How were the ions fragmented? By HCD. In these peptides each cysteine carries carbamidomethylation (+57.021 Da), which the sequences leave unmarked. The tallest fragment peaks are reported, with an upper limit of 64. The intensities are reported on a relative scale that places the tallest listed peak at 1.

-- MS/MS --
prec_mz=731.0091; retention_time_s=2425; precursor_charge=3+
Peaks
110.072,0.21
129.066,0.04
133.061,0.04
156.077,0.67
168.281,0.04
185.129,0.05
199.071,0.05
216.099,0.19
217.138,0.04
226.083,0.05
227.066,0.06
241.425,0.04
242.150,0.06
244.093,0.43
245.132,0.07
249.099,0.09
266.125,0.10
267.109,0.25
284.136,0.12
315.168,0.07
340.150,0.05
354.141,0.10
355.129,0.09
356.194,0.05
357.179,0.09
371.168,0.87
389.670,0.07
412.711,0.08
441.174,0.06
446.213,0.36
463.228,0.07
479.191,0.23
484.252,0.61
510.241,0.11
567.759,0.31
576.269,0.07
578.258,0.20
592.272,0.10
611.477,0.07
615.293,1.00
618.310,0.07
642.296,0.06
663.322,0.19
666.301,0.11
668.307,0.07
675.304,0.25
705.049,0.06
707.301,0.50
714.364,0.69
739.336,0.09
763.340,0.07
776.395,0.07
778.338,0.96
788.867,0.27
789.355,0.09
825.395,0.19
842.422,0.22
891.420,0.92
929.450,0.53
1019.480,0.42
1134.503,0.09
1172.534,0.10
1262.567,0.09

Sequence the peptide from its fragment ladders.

The precursor ion at m/z 731.0091 carries charge 3+, so its neutral mass is 2190.005 Da.

y series from the C-terminal end, starting value H2O + H+ (19.018):
y1 156.077: +137.059 = H
y2 284.136: +128.059 = Q
y3 371.168: +87.032 = S
y4 484.252: +113.084 = L/I
y5 615.293: +131.041 = M
y6 714.364: +99.071 = V
y7 842.422: +128.058 = Q
y8 929.450: +87.028 = S
y10 1172.534: +243.084 = tentatively D + Q, or E + N, or G + W, order unknown
Going from the last y ion to the whole peptide (MH+): 1018.48 = a gap that this step does not resolve

b series, reading in from the N-terminus, initial value a proton (1.007):
b(n) 479.191: +478.184 = a gap that this step does not resolve
b(n) 578.258: +99.067 = V
b(n) 707.301: +129.043 = E
b(n) 778.338: +71.037 = A
b(n) 891.420: +113.082 = L/I
b(n) 1019.480: +128.060 = Q
b(n) 1134.503: +115.023 = D
b(n) 1262.567: +128.064 = Q

These steps get as far as {478.184}VEALQDQSQVMLSQH, leaving the gaps open. Mass does not tell L from I, so L stands for either.

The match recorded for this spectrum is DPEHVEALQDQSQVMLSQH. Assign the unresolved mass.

- DPEH: calculated 478.181, observed 478.184
Total: 2190.001 Da calculated, 2190.005 Da from the precursor.

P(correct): 0.99
Fragment ions: 110.072 (imm(H)); 156.077 (y1); 185.129 (int(AL)); 216.099 (int(QS)); 217.138 (int(ML-CO)); 242.150 (int(LQ)); 244.093 (int(QD)); 245.132 (int(ML)); 266.125 (y2-H2O); 267.109 (y2-NH3); 284.136 (y2); 315.168 (int(SQV)); 354.141 (y3-NH3); 357.179 (int(LQD)); 371.168 (y3); 389.670 (b7 2+); 412.711 (y7-H2O 2+); 446.213 (b8 2+); 463.228 (int(PEHV)); 479.191 (b4); 484.252 (y4); 510.241 (b9 2+); 567.759 (b10 2+); 578.258 (b5); 592.272 (int(PEHVE)); 615.293 (y5); 666.301 (b12-H2O 2+); 675.304 (b12 2+); 707.301 (b6); 714.364 (y6); 739.336 (b13 2+); 778.338 (b7); 788.867 (b14 2+); 825.395 (y7-NH3); 842.422 (y7); 891.420 (b8); 929.450 (y8); 1019.480 (b9); 1134.503 (b10); 1172.534 (y10); 1262.567 (b11)